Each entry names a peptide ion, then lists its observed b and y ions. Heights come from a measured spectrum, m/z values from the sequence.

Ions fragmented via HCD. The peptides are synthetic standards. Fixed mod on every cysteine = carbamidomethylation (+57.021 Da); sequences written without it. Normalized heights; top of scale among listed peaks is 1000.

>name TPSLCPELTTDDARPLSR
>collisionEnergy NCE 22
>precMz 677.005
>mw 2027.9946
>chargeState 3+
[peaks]
m/z 199.108 (I=109) <b2>
m/z 286.140 (I=52) <b3>
m/z 350.217 (I=181) <y6++>
m/z 399.224 (I=93) <b4>
m/z 407.730 (I=53) <y7++>
m/z 559.254 (I=151) <b5>
m/z 566.291 (I=40) <y10++>
m/z 622.833 (I=20) <y11++>
m/z 735.881 (I=1000) <y13++>
m/z 815.896 (I=599) <y14++>
m/z 872.438 (I=196) <y15++>
m/z 915.954 (I=380) <y16++>
m/z 1330.583 (I=47) <b12>

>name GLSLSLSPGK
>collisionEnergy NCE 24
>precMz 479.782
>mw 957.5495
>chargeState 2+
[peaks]
m/z 147.113 (I=12) <y1>
m/z 171.113 (I=330) <b2>
m/z 204.134 (I=17) <y2>
m/z 258.145 (I=231) <b3>
m/z 301.187 (I=257) <y3>
m/z 351.213 (I=15) <y7++>
m/z 371.229 (I=40) <b4>
m/z 388.219 (I=211) <y4>
m/z 394.729 (I=133) <y8++>
m/z 451.271 (I=16) <y9++>
m/z 458.261 (I=45) <b5>
m/z 501.303 (I=182) <y5>
m/z 571.345 (I=18) <b6>
m/z 588.335 (I=831) <y6>
m/z 658.377 (I=20) <b7>
m/z 701.419 (I=295) <y7>
m/z 788.451 (I=1000) <y8>
m/z 812.451 (I=4) <b9>

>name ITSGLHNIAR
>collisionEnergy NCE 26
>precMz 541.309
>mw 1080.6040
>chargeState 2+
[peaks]
m/z 175.119 (I=811) <y1>
m/z 215.139 (I=299) <b2>
m/z 305.675 (I=135) <y5++>
m/z 390.727 (I=132) <y7++>
m/z 434.243 (I=977) <y8++>
m/z 472.277 (I=150) <b5>
m/z 473.283 (I=155) <y4>
m/z 484.767 (I=1000) <y9++>
m/z 610.342 (I=458) <y5>
m/z 780.448 (I=190) <y7>
m/z 867.480 (I=853) <y8>
m/z 968.527 (I=380) <y9>

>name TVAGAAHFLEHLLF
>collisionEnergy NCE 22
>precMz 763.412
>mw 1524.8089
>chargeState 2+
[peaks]
m/z 166.086 (I=26) <y1>
m/z 201.123 (I=30) <b2>
m/z 272.160 (I=14) <b3>
m/z 279.170 (I=41) <y2>
m/z 392.254 (I=22) <y3>
m/z 400.219 (I=12) <b5>
m/z 471.256 (I=12) <b6>
m/z 529.313 (I=27) <y4>
m/z 567.788 (I=224) <b11++>
m/z 599.324 (I=8) <y10++>
m/z 608.315 (I=22) <b7>
m/z 624.330 (I=721) <b12++>
m/z 627.835 (I=45) <y11++>
m/z 658.356 (I=23) <y5>
m/z 663.354 (I=122) <y12++>
m/z 680.872 (I=1000) <b13++>
m/z 755.383 (I=25) <b8>
m/z 771.440 (I=11) <y6>
m/z 868.468 (I=21) <b9>
m/z 918.508 (I=25) <y7>
m/z 997.510 (I=49) <b10>
m/z 1055.567 (I=34) <y8>
m/z 1126.604 (I=17) <y9>
m/z 1134.569 (I=34) <b11>
m/z 1247.653 (I=22) <b12>
m/z 1254.663 (I=10) <y11>
m/z 1325.700 (I=25) <y12>